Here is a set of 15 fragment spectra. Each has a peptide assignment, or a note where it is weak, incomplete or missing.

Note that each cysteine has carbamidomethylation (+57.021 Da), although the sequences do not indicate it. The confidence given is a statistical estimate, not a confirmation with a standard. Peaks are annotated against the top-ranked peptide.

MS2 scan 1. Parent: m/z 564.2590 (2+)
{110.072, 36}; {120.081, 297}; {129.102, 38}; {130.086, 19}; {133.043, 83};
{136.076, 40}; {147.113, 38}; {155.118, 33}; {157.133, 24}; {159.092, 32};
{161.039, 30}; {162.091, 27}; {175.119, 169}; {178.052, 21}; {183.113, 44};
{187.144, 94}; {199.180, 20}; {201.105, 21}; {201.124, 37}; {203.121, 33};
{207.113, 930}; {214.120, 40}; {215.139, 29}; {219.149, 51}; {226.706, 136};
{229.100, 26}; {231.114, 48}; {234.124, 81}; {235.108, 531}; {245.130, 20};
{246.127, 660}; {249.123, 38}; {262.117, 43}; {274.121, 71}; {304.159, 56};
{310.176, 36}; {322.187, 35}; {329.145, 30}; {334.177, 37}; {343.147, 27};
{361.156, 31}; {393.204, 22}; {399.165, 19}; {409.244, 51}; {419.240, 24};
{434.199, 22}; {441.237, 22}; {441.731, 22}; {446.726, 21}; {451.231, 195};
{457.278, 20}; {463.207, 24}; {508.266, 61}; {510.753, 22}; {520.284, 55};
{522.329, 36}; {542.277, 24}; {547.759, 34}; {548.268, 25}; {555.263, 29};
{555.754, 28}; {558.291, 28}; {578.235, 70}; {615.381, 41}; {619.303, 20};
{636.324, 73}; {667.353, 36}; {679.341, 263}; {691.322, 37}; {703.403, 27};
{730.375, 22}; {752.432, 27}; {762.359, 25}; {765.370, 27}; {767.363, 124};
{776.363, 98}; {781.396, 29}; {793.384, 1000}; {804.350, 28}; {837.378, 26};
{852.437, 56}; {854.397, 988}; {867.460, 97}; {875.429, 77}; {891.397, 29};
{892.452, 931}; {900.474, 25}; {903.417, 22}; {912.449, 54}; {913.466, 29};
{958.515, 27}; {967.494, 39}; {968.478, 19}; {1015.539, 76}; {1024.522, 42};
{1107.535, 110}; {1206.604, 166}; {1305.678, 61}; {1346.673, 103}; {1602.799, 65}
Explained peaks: y1 +R 175.119, y2 +F 322.187, y3 +W 508.266, y4 +Q 636.324, y5 +M 767.363, y6 +S 854.397, b2 +CI 274.121, b3 +S 361.156, y4-NH3 619.303, y6-NH3 837.378, b3-H2O 343.147, a1 133.043, a2 246.127, F immonium 120.081, W immonium 159.092
First choice: CISMQWFR
Est. probability: 0.99

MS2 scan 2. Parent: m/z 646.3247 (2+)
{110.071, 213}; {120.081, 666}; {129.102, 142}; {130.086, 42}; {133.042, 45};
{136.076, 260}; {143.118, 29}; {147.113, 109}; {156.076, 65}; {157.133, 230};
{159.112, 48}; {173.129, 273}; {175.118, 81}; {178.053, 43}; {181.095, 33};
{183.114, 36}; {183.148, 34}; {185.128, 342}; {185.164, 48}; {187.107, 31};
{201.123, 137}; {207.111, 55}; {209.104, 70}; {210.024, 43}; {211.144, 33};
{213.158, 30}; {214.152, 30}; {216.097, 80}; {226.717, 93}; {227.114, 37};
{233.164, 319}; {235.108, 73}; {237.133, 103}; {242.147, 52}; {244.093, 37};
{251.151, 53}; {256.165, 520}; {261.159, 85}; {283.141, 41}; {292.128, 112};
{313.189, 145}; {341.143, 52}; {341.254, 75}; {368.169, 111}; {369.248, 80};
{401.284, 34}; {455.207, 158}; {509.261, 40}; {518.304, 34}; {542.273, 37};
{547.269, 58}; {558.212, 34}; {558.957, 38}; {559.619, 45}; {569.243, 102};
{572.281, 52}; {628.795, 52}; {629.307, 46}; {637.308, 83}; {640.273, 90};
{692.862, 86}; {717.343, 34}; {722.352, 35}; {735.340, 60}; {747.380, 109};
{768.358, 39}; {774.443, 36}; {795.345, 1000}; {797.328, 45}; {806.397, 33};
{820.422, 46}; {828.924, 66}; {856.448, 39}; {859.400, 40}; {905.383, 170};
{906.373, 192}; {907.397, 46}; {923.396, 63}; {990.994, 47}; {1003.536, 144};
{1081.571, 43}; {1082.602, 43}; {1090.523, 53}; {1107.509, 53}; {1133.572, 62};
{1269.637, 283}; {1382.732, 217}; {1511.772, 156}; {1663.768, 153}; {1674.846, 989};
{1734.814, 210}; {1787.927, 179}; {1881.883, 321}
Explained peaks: y1 +H 156.076, y2 +A 227.114, y4 +PM 455.207, y5 +N 569.243, y7 +PE 795.345, y8 +Q 923.396, y10 +AL 1107.509, b2 +AI 185.128, b3 +A 256.165, b4 +L 369.248, y2-H2O 209.104, y6-NH3++ 341.143, y8-H2O 905.383, y8-NH3 906.373, b8-NH3 820.422, a2 157.133, a4 341.254, int(ALQ) 313.189, int(PENPMA) 640.273, H immonium 110.071
First choice: AIALQPENPMAH
Est. probability: 0.99

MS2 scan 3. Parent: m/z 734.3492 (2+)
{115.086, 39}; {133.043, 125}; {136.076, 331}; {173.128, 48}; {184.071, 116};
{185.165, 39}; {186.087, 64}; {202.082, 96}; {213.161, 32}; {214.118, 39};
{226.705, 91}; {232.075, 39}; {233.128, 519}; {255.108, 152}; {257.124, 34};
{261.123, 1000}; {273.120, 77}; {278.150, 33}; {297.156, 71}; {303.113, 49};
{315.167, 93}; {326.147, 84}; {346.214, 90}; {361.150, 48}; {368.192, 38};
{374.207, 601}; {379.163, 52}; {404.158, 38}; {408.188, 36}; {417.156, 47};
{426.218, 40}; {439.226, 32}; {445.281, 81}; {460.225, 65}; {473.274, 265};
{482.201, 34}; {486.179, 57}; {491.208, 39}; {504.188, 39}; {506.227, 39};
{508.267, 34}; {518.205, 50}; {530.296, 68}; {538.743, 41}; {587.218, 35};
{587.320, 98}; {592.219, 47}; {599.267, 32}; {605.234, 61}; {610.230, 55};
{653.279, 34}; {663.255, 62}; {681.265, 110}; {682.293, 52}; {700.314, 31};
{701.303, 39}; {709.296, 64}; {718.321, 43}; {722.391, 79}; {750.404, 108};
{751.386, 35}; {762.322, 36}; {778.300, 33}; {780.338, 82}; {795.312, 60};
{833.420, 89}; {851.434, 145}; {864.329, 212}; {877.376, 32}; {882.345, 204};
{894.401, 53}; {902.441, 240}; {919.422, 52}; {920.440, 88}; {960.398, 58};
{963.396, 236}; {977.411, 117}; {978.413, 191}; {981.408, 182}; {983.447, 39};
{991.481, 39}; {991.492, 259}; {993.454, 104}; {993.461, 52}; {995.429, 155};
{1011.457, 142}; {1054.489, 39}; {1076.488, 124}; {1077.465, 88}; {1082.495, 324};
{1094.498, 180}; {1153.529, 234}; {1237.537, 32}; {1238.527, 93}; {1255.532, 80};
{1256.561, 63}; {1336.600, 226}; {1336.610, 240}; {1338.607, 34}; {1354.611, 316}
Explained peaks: no ion series assigned
First choice: unassigned

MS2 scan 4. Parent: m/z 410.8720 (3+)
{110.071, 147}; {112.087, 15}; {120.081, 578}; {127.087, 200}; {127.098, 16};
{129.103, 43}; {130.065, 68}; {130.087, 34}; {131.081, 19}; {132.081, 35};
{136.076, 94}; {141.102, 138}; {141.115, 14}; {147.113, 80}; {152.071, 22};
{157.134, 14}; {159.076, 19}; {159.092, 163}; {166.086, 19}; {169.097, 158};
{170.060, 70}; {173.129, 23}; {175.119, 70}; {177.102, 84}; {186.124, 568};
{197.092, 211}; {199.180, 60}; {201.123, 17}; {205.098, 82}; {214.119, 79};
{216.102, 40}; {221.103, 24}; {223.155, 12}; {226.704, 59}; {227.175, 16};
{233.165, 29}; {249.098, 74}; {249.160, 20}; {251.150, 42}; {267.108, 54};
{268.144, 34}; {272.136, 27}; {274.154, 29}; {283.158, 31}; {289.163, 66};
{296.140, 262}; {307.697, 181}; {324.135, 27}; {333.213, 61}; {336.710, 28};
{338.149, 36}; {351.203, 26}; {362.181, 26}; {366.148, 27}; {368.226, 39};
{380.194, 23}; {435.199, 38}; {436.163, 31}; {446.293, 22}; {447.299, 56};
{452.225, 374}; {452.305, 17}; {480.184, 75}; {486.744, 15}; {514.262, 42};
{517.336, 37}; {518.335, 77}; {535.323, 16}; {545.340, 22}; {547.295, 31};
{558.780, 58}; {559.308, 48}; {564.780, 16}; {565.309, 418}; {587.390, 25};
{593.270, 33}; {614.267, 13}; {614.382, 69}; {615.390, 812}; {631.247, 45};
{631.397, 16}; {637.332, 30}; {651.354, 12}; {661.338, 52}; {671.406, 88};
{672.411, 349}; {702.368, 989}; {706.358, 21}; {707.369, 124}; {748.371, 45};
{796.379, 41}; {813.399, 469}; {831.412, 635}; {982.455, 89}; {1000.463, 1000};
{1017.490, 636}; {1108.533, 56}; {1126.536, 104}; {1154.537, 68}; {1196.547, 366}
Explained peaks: y1 +R 175.119, y2 +N 289.163, y3 +Y 452.225, y4 +L 565.309, y4++ 283.158, y5 +H 702.368, y6 +E 831.412, y7 +W 1017.490, y8++ +V 558.780, b2 +NV 214.119, y2-NH3 272.136, y3-NH3 435.199, y4-H2O 547.295, y6-H2O 813.399, y7-NH3 1000.463, b2-NH3 197.092, a2 186.124, int(HL-CO) 223.155, int(EH-H2O) 249.098, int(HL) 251.150, int(EH) 267.108, int(EHL-H2O) 362.181, int(EHL) 380.194, H immonium 110.071, R-NH3 immonium 112.087, Y immonium 136.076, W immonium 159.092
First choice: NVWEHLYNR
Est. probability: 0.99

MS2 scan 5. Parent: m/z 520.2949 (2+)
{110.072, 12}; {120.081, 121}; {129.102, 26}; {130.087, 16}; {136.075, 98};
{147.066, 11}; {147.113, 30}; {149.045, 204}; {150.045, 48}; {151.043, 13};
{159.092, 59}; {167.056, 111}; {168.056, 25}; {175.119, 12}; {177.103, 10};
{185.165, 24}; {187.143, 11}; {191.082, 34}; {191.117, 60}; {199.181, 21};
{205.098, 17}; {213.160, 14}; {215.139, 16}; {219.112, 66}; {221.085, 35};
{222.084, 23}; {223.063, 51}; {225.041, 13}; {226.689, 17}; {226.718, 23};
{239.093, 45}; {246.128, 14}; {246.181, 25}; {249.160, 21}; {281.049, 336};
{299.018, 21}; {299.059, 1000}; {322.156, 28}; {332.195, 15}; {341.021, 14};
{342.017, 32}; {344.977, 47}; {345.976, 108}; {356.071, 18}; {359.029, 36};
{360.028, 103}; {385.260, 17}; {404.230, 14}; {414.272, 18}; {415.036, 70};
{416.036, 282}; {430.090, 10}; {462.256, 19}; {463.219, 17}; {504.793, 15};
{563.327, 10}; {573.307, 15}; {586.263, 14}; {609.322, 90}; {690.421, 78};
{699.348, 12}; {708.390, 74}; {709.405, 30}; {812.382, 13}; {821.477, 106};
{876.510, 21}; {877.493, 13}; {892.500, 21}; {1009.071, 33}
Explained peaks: y1 +K 147.113, y2 +V 246.181, y4 +TD 462.256, y5 +F 609.322, y6 +V 708.390, y7 +I 821.477, y8 +A 892.500, b2 +FA 219.112, b3 +I 332.195, y1-H2O 129.102, y1-NH3 130.087, a2 191.117, F immonium 120.081
First choice: FAIVFTDVK
Est. probability: 0.95

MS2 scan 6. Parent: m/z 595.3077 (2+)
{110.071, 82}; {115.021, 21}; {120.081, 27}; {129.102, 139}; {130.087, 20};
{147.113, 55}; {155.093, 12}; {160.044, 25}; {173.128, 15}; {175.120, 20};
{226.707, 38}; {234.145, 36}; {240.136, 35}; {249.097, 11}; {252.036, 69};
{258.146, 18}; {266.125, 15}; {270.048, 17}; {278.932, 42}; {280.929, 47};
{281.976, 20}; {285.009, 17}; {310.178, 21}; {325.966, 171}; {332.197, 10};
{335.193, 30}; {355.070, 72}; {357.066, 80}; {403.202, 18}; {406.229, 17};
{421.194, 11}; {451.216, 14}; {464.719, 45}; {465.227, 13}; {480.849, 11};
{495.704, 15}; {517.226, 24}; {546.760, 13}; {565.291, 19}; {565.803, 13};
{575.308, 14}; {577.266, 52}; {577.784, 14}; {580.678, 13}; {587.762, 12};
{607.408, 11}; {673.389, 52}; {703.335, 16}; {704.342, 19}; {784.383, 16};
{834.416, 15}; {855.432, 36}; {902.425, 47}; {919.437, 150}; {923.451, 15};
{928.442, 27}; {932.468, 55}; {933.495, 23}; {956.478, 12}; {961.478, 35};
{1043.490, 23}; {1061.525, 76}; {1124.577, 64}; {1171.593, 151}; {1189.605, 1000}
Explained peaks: y1 +K 147.113, y2 +S 234.145, y3 +T 335.193, y4 +A 406.229, y7 +GPL 673.389, y10 +GSD 932.468, y11 +E 1061.525, b2 +KE 258.146, b5 +GSD 517.226, b8 +GPL 784.383, b9 +A 855.432, b10 +T 956.478, b11 +S 1043.490, y1-H2O 129.102, y1-NH3 130.087, b2-H2O 240.136, prec 1189.605
First choice: KEGSDGPLATSK
Est. probability: 0.99

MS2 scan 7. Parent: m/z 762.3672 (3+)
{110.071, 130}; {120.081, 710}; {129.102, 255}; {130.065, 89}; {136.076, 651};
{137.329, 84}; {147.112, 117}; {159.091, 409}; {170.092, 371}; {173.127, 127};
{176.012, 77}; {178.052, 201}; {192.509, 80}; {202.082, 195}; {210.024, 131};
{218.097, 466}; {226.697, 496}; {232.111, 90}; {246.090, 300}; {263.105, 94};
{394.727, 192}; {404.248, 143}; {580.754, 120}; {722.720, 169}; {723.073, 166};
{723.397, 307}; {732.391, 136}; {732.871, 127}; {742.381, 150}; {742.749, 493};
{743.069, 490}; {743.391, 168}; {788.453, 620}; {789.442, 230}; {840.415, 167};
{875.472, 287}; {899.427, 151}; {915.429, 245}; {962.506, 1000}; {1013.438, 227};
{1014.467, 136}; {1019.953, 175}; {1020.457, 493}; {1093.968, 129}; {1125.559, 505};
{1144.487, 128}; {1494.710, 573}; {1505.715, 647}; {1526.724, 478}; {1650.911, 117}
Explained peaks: y1 +K 147.112, y4 +GVT 404.248, y8 788.453, y8++ 394.727, y9 +S 875.472, y10 +S 962.506, y11 +Y 1125.559, b2 +NM 246.090, b9 1013.438, y1-H2O 129.102, a2 218.097, F immonium 120.081, Y immonium 136.076
First choice: NMPVNTNQNFYSSPSTVGVTK
Est. probability: 0.90

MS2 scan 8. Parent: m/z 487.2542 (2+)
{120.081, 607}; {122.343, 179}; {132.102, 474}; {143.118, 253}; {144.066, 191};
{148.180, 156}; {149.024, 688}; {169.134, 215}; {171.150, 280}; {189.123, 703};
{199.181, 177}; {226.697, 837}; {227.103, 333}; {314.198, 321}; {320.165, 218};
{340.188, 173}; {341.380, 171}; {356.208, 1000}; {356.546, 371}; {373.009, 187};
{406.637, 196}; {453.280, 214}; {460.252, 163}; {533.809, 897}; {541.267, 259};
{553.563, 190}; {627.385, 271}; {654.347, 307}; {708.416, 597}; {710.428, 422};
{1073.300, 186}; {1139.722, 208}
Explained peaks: y1 +L 132.102, y2 +G 189.123, y3 +M 320.165, b5 541.267, b6 +I 654.347
First choice: TENPVIMGL
Est. probability: 0.99

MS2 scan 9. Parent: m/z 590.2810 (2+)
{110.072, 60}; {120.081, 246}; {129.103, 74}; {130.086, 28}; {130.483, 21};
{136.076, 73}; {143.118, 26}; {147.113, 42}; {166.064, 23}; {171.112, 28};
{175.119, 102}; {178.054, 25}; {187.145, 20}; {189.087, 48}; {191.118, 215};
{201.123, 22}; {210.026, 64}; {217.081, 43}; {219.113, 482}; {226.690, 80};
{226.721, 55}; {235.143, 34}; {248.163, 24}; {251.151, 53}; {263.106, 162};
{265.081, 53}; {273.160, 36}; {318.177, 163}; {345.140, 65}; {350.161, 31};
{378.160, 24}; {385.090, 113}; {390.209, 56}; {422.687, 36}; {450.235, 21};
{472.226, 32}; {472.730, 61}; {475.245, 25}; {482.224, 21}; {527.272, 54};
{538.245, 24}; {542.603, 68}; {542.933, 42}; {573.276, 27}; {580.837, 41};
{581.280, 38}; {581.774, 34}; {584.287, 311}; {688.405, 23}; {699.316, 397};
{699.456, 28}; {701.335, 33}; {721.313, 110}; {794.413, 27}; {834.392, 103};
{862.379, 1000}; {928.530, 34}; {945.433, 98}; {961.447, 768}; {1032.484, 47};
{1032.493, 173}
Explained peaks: y1 +R 175.119, y4 +AGS 390.209, y5 +H 527.272, y6 +G 584.287, y7 +D 699.316, y7++ 350.161, y8 +Y 862.379, y9 +V 961.447, y10 +A 1032.484, b2 +FA 219.113, b3 +V 318.177, y8-H2O++ 422.687, y9-H2O++ 472.226, a2 191.118, prec-H2O++ 581.280, int(AV-CO) 143.118, int(AV) 171.112, H immonium 110.072, F immonium 120.081, Y immonium 136.076
First choice: FAVYDGHAGSR
Est. probability: 0.99

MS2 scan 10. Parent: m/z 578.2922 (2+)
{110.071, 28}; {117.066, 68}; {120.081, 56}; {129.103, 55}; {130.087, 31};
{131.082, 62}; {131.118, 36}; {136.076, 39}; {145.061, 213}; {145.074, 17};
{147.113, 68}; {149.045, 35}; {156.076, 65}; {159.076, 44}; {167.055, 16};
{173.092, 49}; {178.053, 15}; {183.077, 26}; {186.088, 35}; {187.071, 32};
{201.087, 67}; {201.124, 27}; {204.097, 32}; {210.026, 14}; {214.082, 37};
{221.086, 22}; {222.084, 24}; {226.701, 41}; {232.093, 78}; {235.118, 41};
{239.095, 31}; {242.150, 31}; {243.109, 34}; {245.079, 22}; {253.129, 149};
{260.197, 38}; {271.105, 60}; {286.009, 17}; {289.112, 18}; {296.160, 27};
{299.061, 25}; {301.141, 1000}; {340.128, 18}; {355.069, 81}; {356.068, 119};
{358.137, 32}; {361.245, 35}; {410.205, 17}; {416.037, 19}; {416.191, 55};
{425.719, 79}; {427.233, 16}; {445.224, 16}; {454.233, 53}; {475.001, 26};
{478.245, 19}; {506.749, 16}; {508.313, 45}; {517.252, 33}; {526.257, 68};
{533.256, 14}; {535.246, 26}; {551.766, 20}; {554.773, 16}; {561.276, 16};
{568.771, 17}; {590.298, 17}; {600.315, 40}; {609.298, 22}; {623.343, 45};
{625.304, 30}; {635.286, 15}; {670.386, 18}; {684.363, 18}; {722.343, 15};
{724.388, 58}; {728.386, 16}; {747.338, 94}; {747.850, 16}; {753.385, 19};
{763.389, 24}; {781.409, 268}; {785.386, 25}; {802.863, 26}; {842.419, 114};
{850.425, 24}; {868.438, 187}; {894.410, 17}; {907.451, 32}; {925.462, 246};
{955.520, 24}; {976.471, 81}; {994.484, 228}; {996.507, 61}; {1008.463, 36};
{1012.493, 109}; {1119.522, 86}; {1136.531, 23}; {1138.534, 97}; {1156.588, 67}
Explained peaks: y1 +H 156.076, y2 +P 253.129, y3 +Y 416.191, y5 +AL 600.315, y6 +Q 728.386, y7 +G 785.386, y8 +G 842.419, y9++ +L 478.245, b2 +EA 201.087, y2-H2O 235.118, b2-H2O 183.077, b3-H2O 296.160, b5-H2O 410.205, b7-H2O 609.298, a2 173.092, H immonium 110.071, Y immonium 136.076
First choice: EALGGQALYPH
Est. probability: 0.90

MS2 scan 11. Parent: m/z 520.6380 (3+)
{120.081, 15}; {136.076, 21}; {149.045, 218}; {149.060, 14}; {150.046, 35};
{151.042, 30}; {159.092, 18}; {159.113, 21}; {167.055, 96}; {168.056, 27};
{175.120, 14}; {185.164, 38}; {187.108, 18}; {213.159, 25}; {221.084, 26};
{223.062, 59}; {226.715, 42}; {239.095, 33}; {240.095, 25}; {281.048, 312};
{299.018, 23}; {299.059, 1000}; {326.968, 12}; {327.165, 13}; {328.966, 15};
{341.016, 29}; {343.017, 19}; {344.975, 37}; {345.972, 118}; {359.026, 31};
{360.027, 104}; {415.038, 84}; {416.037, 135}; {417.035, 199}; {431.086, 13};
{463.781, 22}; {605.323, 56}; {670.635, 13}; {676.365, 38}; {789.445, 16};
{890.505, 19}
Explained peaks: y1 +R 175.120, y5 605.323, y6 +A 676.365, y7 +L 789.445, y8 +T 890.505, b2 +LV 213.159, a2 185.164
First choice: LVSVSALTLATETVR
Est. probability: 0.85
Other possibilities: something unlisted [0.15]

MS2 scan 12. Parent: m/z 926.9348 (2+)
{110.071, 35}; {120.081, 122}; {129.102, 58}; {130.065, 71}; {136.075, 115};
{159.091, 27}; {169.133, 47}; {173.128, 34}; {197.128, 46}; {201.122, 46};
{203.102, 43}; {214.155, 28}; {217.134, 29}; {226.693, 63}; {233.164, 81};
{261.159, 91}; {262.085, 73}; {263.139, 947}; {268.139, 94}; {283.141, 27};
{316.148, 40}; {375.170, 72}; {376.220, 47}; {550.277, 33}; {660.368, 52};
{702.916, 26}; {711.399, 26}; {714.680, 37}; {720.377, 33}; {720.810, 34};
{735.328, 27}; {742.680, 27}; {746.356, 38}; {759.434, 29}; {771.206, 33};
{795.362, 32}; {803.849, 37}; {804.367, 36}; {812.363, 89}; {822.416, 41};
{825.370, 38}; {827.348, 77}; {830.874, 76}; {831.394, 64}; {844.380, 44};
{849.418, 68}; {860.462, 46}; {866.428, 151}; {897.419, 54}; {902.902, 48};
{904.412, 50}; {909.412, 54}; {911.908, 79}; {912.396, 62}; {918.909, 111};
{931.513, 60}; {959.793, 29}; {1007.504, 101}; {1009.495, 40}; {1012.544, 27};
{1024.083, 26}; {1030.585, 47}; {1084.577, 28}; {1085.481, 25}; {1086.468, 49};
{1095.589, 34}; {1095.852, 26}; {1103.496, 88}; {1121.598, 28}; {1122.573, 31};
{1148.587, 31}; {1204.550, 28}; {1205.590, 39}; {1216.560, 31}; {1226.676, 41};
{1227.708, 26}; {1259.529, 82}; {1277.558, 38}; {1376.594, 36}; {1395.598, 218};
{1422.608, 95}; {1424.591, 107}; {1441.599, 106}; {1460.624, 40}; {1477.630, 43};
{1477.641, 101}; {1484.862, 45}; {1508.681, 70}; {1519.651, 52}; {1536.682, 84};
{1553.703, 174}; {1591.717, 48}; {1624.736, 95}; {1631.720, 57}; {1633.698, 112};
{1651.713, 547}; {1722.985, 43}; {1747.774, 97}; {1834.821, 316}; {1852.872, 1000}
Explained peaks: y2 +PF 263.139, y3 +L 376.220, b2 +VT 201.122, b3 +D 316.148, b12 1216.560, b14 +NM(+15.99) 1477.641, b14-NH3 1460.624, a2 173.128, F immonium 120.081
First choice: VTDIDNSAESAINM(+15.99)LPF
Est. probability: 0.70
Other possibilities: something unlisted [0.30]

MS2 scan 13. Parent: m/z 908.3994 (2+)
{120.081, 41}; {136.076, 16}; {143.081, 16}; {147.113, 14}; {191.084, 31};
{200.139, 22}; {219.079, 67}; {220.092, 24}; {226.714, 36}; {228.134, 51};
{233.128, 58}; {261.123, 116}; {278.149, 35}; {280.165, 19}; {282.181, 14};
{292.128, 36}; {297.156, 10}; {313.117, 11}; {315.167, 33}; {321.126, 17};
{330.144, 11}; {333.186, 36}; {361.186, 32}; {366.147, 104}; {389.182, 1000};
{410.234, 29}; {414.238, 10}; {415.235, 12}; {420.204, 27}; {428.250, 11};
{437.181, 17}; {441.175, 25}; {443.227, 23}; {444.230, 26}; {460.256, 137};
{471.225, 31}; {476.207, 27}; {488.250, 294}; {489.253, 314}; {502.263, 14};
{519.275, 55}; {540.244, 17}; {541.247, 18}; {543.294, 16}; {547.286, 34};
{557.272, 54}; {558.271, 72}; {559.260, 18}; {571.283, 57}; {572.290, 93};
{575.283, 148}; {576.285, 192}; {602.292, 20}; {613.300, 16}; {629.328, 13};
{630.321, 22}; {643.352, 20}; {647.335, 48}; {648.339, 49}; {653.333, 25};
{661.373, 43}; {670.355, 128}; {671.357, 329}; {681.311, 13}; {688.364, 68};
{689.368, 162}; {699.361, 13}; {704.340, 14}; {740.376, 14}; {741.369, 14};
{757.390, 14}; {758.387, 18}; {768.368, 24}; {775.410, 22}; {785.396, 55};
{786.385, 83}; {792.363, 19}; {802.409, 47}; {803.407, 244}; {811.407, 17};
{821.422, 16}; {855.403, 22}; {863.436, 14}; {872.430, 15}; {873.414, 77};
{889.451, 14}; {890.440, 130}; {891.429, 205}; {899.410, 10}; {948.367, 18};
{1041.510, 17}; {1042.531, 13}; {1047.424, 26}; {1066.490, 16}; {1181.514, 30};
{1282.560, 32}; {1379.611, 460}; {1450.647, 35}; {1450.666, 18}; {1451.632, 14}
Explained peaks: y1 +K 147.113, y9 1066.490, y10 +D 1181.514, y11 +T 1282.560, y12 +P 1379.611, y13 +A 1450.647, b2 +SM 219.079, b3 +F 366.147, b4 +A 437.181, y3-NH3 415.235, y12-H2O++ 681.311, a2 191.084, F immonium 120.081
First choice: SMFAPTDTSDMEAVWK
Est. probability: 0.90

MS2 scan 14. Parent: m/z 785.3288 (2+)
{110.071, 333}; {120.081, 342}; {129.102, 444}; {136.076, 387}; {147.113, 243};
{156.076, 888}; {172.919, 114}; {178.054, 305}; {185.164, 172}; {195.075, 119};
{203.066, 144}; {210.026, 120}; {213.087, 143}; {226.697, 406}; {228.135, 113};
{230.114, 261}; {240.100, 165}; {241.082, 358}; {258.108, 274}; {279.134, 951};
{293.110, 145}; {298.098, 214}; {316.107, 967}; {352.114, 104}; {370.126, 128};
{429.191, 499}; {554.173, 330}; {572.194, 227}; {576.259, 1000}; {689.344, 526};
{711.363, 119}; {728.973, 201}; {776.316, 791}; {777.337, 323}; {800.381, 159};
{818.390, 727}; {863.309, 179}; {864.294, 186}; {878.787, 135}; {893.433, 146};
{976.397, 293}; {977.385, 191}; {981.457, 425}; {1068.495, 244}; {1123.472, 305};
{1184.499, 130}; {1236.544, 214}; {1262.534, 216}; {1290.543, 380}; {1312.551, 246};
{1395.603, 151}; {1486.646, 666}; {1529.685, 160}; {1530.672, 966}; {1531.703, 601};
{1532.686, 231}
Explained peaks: y1 +H 156.076, y2 +C 316.107, y3 +I 429.191, y4 +F 576.259, y5 +I 689.344, y6 +E 818.390, y7 +Y 981.457, y10 +EDS 1312.551, b2 +QE 258.108, y2-H2O 298.098, y6-H2O 800.381, b2-H2O 240.100, b2-NH3 241.082, b3-NH3 370.126, b7-H2O 863.309, b7-NH3 864.294, b8-H2O 976.397, b10-H2O 1236.544, a2 230.114, int(DS) 203.066, int(YE) 293.110, H immonium 110.071, F immonium 120.081, Y immonium 136.076
First choice: QEEDSYEIFICH
Est. probability: 0.99

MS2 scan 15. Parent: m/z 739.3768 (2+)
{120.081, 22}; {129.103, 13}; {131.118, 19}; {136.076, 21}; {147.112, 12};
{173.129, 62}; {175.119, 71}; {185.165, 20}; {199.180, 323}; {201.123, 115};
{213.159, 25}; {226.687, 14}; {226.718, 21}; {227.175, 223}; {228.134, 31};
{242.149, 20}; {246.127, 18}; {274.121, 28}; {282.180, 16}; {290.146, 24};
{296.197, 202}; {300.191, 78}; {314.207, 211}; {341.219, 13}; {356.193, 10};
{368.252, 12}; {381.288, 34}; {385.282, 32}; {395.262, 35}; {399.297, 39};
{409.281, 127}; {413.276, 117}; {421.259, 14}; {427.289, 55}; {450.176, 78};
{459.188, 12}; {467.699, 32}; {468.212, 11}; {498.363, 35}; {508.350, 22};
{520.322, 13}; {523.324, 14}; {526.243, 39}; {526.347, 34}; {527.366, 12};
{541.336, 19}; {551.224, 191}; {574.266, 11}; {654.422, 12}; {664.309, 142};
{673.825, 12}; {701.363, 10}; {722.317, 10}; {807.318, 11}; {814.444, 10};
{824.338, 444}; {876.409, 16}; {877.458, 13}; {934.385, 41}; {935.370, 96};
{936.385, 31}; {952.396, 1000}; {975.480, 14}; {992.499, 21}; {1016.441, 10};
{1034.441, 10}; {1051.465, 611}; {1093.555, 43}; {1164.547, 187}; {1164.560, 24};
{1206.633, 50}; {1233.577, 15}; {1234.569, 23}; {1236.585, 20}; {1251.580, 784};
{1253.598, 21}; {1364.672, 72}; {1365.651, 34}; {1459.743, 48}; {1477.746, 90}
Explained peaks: y1 +R 175.119, y2 +D 290.146, y3 +C 450.176, y4 +T 551.224, y5 +L 664.309, y6 +C 824.338, y7 +Q 952.396, y8 +V 1051.465, y9 +L 1164.547, y10 +S 1251.580, y11 +L 1364.672, b2 +IL 227.175, b3 +S 314.207, b4 +L 427.289, b6 +VQ 654.422, b7 +C 814.444, y6-NH3 807.318, y7-H2O 934.385, y7-NH3 935.370, y7-H2O++ 467.699, y8-NH3 1034.441, y9-NH3++ 574.266, y10-H2O 1233.577, y11-H2O++ 673.825, b3-H2O 296.197, b4-H2O 409.281, b5-H2O 508.350, a2 199.180, a4 399.297, prec 1477.746, int(LS-CO) 173.129, int(LV-CO) 185.165, int(LS) 201.123, int(LV) 213.159, int(VQ) 228.134, int(CL-CO) 246.127, int(CL) 274.121, int(SLV-H2O) 282.180, int(SLV) 300.191, int(LVQ) 341.219, int(LSLV) 413.276
First choice: ILSLVQCLTCDR
Est. probability: 0.99

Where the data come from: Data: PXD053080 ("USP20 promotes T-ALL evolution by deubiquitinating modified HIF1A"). Sampled organism(s): Homo sapiens. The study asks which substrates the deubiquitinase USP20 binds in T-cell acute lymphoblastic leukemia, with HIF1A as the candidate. The peptides result from digestion with trypsin. The mass spectrometer was Orbitrap Exploris 480. Fragment m/z values are singly charged equivalents where a charge could be assigned, and as recorded otherwise.